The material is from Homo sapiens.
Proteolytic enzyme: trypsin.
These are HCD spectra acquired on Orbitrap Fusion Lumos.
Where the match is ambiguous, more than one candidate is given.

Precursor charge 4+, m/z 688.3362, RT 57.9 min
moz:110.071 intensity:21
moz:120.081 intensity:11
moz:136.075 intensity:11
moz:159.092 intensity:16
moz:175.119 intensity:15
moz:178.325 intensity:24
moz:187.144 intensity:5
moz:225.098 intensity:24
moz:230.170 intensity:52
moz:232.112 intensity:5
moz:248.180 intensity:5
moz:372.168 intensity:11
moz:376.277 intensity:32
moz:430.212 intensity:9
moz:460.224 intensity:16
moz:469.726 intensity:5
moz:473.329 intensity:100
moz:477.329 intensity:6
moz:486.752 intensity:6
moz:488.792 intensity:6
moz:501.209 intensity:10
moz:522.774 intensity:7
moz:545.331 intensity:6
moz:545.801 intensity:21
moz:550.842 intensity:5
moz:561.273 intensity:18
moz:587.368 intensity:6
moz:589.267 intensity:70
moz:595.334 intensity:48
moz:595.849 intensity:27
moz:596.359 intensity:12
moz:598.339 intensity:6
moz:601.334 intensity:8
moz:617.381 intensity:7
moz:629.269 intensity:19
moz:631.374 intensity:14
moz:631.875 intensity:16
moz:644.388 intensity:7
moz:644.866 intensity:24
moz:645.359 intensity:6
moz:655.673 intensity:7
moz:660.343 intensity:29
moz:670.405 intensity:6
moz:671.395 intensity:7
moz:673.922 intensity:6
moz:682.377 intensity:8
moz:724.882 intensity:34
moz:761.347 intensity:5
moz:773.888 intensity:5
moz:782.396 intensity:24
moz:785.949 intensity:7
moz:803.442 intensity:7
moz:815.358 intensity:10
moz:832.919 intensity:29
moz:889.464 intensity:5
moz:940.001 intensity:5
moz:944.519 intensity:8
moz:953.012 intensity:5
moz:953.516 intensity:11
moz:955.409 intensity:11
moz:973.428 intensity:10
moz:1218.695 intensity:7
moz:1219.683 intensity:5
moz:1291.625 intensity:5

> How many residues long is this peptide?
A total of 21 residues.

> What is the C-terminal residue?
That is lysine (K).

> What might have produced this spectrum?
SHFEQWGTLTDC(+57.02)VVMRDPNTK(+229.16) (0.99)

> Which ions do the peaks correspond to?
[(376.28, "y1"), (477.33, "y2"), (803.44, "y5"), (545.80, "y7(2+)"), (595.33, "y8(2+)"), (644.87, "y9(2+)"), (724.88, "y10(2+)"), (782.40, "y11(2+)"), (832.92, "y12(2+)"), (889.46, "y13(2+)"), (225.10, "b2"), (372.17, "b3"), (501.21, "b4"), (629.27, "b5"), (815.36, "b6"), (973.43, "b8"), (670.41, "y4-18"), (671.40, "y4-17"), (773.89, "y11-17(2+)"), (955.41, "b8-18"), (110.07, "immonium H"), (120.08, "immonium F"), (159.09, "immonium W"), (230.17, "cleaved tag")]

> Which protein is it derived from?
Heterogeneous nuclear ribonucleoprotein A1 (HNRNPA1, P09651), residues 32 to 52 (shared; other genes: 2).

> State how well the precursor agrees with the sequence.
Referenced to the computed m/z of 688.3362, the error is +0.1 ppm.

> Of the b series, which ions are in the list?
b2, b3, b4, b5, b6 and b8.